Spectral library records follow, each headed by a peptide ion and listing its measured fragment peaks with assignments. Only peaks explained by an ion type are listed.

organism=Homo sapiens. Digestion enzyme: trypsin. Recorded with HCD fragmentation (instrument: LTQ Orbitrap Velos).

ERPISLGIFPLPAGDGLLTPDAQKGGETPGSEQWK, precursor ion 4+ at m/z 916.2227
120.08/100 <imm(F)>
129.10/24 <y1-H2O>
141.10/12 <int. PA-CO>
147.11/7 <y1>
159.09/14 <imm(W)>
169.10/15 <int. PA>
183.15/37 <int. PI-CO>
211.14/18 <int. PI>
213.09/22 <int. PD>
226.12/10 <int. PAG>
245.13/8 <int. FP>
333.19/10 <y2>
341.14/34 <int. PAGD>
398.17/9 <int. PAGDG>
511.25/16 <int. PAGDGL>
540.28/9 <int. PDAQK>
555.81/13 <b10^2+>
753.42/40 <b7>
813.73/13 <y24^3+>
831.39/35 <y7>
838.51/18 <a8>
857.90/20 <y16^2+>
858.40/23 <y16^2+ M+1>
866.51/65 <b8>
908.42/11 <y17^2+>
932.44/12 <y8>
964.96/9 <y18^2+>
965.47/14 <y18^2+ M+1>
985.58/22 <a9>
1013.57/92 <b9>
1050.02/11 <y20^2+>
1118.51/6 <y10>
1136.04/9 <y22^2+>
1136.54/15 <y22^2+ M+1>
1175.53/26 <y11>
1195.71/25 <a11>
1220.09/38 <y24^2+>
1223.71/61 <b11>
1303.62/10 <y12>
1714.79/20 <y16>
Estimated confidence: 0.99